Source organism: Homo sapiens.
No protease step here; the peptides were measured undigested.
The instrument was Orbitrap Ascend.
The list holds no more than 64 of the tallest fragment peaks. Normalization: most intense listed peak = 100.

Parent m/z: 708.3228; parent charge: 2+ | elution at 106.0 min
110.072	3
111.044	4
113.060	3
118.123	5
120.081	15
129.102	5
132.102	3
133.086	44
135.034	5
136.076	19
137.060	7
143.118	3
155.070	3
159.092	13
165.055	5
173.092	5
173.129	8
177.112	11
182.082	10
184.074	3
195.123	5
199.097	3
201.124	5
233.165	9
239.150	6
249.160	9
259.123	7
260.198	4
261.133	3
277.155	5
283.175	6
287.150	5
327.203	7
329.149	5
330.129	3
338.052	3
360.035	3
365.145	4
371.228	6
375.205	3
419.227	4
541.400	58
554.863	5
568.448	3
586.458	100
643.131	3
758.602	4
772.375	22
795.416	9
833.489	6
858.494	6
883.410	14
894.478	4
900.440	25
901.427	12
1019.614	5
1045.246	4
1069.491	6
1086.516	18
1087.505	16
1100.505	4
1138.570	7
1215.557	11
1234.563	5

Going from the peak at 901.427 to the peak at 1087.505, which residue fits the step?
The match is tryptophan (W): gap 186.078, residue mass 186.079.

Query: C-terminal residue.
It is tyrosine (Y).

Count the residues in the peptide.
10 residues in total.

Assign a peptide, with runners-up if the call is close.
EAEWQTRWFY (confidence 99%)

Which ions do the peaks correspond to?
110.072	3 [unknown]
111.044	4 [unknown]
113.060	3 [unknown]
118.123	5 [unknown]
120.081	15 [imm. F]
129.102	5 [unknown]
132.102	3 [unknown]
133.086	44 [unknown]
135.034	5 [unknown]
136.076	19 [imm. Y]
137.060	7 [unknown]
143.118	3 [unknown]
155.070	3 [unknown]
159.092	13 [imm. W]
165.055	5 [unknown]
173.092	5 [a2]
173.129	8 [unknown]
177.112	11 [unknown]
182.082	10 [y1]
184.074	3 [unknown]
195.123	5 [unknown]
199.097	3 [unknown]
201.124	5 [unknown]
233.165	9 [unknown]
239.150	6 [unknown]
249.160	9 [unknown]
259.123	7 [unknown]
260.198	4 [unknown]
261.133	3 [unknown]
277.155	5 [unknown]
283.175	6 [unknown]
287.150	5 [unknown]
327.203	7 [unknown]
329.149	5 [y2]
330.129	3 [b3]
338.052	3 [unknown]
360.035	3 [unknown]
365.145	4 [unknown]
371.228	6 [unknown]
375.205	3 [unknown]
419.227	4 [unknown]
541.400	58 [unknown]
554.863	5 [unknown]
568.448	3 [unknown]
586.458	100 [unknown]
643.131	3 [unknown]
758.602	4 [unknown]
772.375	22 [y5]
795.416	9 [unknown]
833.489	6 [unknown]
858.494	6 [unknown]
883.410	14 [b7-H2O]
894.478	4 [unknown]
900.440	25 [y6]
901.427	12 [b7]
1019.614	5 [unknown]
1045.246	4 [unknown]
1069.491	6 [b8-H2O]
1086.516	18 [y7]
1087.505	16 [b8]
1100.505	4 [unknown]
1138.570	7 [unknown]
1215.557	11 [y8]
1234.563	5 [b9]